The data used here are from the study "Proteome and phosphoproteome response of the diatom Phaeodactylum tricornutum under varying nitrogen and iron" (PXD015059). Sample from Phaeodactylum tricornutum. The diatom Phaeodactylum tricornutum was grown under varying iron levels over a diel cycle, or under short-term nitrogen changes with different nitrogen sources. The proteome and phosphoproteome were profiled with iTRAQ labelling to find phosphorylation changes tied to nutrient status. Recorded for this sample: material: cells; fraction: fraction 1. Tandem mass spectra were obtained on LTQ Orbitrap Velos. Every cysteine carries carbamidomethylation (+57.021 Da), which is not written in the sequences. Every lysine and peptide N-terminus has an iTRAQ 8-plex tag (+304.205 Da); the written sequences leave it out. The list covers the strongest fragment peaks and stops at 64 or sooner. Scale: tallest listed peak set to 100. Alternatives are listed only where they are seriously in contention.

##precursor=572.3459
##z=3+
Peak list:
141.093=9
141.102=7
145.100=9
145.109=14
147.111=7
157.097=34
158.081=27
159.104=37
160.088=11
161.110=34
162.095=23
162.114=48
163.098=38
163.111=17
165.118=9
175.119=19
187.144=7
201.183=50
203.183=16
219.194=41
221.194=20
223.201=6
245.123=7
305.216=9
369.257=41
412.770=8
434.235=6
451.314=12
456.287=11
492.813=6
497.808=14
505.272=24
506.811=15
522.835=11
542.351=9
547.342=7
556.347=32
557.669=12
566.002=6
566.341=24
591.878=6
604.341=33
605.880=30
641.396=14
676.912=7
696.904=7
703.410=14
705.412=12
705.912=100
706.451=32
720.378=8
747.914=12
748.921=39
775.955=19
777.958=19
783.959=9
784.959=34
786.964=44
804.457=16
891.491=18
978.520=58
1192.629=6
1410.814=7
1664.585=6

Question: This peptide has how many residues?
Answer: Residues: 11.

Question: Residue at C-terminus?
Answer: R = arginine.

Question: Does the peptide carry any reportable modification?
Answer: No, none to report.

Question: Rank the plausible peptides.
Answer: KSSTVVAATSR, probability 0.99

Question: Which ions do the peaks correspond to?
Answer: {"y1": 175.119, "y2-NH3": 245.123, "whole tag": 305.216, "b1++": 369.257, "b2++": 412.770, "y4": 434.235, "b3++": 456.287, "b4-H2O++": 497.808, "y5": 505.272, "b4++": 506.811, "b5-H2O++": 547.342, "b5++": 556.347, "prec-H2O+++": 566.341, "y6": 604.341, "b6++": 605.880, "b7++": 641.396, "b8++": 676.912, "y7": 703.410, "y8": 804.457, "y9": 891.491, "y10": 978.520}

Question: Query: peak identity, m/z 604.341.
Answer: At m/z 604.341 the ion is y6, which denotes the last 6 residues (VAATSR), charge 1+.

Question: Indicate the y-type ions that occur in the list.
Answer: y1, y4, y5, y6, y7, y8, y9 and y10.

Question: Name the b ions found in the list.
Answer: b1, b2, b3, b4, b5, b6, b7 and b8.

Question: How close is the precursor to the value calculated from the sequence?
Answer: Using the theoretical m/z of 572.3472, one obtains an error of -2.3 ppm.